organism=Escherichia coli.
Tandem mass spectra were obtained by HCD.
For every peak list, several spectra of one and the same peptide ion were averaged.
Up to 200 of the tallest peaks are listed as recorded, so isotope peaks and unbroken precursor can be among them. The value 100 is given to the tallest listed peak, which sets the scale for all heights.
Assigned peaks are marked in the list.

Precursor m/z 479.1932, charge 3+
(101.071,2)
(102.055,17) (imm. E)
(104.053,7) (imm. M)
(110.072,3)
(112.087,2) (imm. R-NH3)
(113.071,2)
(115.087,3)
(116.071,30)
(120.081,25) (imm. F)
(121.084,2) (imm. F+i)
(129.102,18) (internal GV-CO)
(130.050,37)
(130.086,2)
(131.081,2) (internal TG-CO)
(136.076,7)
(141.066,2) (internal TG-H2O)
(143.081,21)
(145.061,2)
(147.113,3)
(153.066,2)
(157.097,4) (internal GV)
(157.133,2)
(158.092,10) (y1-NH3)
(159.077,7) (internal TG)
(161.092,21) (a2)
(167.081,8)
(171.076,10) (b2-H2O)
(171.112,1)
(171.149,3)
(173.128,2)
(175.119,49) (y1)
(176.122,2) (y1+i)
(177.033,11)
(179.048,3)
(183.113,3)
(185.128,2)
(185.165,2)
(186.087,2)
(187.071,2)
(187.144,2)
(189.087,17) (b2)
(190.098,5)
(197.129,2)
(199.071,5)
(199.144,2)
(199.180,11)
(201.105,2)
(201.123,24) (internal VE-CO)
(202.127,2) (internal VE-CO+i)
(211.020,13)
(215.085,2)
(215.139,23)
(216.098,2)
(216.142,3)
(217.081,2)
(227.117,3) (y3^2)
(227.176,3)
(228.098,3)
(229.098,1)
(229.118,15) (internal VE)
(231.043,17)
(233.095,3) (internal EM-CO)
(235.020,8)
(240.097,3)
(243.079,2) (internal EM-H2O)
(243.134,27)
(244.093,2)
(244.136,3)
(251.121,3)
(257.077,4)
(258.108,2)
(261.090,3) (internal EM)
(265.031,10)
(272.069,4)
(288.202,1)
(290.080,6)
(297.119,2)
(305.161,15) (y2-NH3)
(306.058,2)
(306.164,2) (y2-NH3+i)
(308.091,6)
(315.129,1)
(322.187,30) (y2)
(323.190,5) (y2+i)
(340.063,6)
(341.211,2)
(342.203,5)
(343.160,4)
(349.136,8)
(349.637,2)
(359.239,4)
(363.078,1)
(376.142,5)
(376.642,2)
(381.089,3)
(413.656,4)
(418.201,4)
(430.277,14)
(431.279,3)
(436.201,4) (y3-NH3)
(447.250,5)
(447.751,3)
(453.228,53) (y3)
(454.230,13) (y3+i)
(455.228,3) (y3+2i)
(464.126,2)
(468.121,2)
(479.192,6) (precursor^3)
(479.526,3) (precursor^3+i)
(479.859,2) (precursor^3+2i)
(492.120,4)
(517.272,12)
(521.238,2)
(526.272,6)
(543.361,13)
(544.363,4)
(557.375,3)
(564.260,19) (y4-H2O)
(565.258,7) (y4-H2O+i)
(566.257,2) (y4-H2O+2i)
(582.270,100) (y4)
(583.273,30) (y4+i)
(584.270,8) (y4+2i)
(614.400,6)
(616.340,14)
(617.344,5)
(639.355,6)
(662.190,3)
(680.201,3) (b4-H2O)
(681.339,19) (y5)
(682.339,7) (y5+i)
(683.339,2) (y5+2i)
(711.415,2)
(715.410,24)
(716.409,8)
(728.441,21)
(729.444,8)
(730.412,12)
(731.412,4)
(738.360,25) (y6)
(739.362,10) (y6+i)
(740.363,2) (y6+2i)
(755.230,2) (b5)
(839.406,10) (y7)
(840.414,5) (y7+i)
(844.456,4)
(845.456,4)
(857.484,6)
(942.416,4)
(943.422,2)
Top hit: STC[Glutathione]TGVEMFR
How sure: 99%
Mods: glutathionylation on C3; Chemical formula: C56H90N16O22S3; Theoretical neutral mass: 1434.5578 Da; Cleavages seen: 8 of 9